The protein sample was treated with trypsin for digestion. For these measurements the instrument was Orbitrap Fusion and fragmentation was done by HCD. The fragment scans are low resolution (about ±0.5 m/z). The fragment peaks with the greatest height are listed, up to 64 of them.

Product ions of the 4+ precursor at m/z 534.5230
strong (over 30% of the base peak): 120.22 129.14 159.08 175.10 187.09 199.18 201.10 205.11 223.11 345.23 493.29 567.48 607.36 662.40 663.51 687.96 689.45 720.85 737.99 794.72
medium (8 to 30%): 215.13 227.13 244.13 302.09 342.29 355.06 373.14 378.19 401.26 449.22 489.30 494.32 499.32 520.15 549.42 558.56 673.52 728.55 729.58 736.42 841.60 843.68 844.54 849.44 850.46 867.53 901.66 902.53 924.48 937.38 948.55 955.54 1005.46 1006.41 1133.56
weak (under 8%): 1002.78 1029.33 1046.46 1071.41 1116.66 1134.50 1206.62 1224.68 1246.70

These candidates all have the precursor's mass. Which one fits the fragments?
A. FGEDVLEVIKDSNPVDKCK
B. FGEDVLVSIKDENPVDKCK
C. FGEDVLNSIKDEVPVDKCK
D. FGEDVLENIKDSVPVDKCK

Final answer: A, FGEDVLEVIKDSNPVDKCK.

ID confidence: 99%
Annotated peaks: 129.14 y1-18; 794.72 y14^2; 737.99 y13^2; 120.22 Imm-F; 493.29 y4; 187.09 b2-18; 689.45 y6; 663.51 y18^3; 567.48 y10^2; 205.11 b2; 345.23 y6^2; 673.52 y12^2; 901.66 y16^2; 494.32 y4 M+1; 449.22 b4; 378.19 y3; 1005.46 y9; 1006.41 y9 M+1; 1133.56 y10; 1116.66 y10-17; 1002.78 b9; 1134.50 y10 M+1; 1246.70 y11